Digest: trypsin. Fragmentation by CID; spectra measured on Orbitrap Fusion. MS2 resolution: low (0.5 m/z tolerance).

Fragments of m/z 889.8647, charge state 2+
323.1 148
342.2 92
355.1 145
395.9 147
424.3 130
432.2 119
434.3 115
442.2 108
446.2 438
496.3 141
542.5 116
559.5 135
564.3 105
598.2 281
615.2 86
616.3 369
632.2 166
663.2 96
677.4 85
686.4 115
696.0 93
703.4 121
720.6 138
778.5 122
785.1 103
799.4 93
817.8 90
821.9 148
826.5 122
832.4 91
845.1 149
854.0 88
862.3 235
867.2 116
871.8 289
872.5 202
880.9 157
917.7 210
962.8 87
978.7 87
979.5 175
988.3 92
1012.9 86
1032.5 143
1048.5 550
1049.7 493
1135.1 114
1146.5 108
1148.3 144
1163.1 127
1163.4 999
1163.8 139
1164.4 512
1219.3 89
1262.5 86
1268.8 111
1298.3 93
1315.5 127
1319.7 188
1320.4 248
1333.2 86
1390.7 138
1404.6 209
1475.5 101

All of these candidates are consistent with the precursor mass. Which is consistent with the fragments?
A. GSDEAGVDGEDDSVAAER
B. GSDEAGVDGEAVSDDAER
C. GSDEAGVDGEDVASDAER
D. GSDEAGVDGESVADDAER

GSDEAGVDGEDDSVAAER, listed as A.

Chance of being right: 99%
Labelled peaks:
ion	m/z
y11	1163.4
y10	1048.5
y4	446.2
b7	616.3
b7-H2O	598.2
y8	862.3
b15	1404.6
y13	1319.7
y6	632.2
prec-H2O 2+	880.9
b11	1032.5
y9 2+	496.3
y14	1390.7
b14-H2O	1315.5
a8	703.4
a5	432.2
b5-H2O	442.2
y11-NH3	1146.5
b16	1475.5
y14 2+	696.0
y16 2+	817.8
y6-NH3	615.2
y12	1262.5